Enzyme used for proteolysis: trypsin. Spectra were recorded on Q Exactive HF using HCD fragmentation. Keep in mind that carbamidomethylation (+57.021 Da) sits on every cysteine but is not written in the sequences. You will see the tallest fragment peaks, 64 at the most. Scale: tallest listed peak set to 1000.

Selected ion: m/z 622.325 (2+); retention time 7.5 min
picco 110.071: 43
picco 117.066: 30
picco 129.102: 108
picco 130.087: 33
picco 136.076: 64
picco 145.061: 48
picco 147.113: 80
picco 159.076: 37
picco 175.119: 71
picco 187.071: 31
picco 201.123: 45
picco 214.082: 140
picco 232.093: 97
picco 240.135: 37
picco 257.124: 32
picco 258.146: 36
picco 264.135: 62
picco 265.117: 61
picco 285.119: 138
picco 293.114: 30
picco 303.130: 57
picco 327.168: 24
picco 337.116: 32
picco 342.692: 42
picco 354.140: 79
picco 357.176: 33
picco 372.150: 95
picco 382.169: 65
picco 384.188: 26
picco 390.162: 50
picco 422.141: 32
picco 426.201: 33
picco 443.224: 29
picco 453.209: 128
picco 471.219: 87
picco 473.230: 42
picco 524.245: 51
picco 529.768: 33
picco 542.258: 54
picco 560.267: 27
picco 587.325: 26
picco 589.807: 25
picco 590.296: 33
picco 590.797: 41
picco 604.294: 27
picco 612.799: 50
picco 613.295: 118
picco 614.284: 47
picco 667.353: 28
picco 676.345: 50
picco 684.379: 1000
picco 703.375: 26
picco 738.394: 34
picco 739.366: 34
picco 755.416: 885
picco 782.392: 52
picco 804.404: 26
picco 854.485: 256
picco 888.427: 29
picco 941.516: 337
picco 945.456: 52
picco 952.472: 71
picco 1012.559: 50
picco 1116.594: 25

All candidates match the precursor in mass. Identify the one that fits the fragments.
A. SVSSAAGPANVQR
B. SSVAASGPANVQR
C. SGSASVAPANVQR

Selected: C, SGSASVAPANVQR. Per candidate, the matched b and y ions number 5 for A, 5 for B and 13 for C.

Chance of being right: 0.99
Peak labels: 117.066 [a2], 145.061 [b2], 159.076 [internal-SA], 175.119 [y1], 214.082 [b3-H2O], 232.093 [b3], 240.135 [internal-APA], 258.146 [internal-ASV], 285.119 [b4-H2O], 303.130 [b4], 342.692 [y6^2+], 372.150 [b5-H2O], 390.162 [b5], 471.219 [b6-H2O], 542.258 [b7-H2O], 560.267 [b7], 587.325 [y5], 667.353 [y6-NH3], 684.379 [y6], 738.394 [y7-NH3], 755.416 [y7], 854.485 [y8], 941.516 [y9], 1012.559 [y10]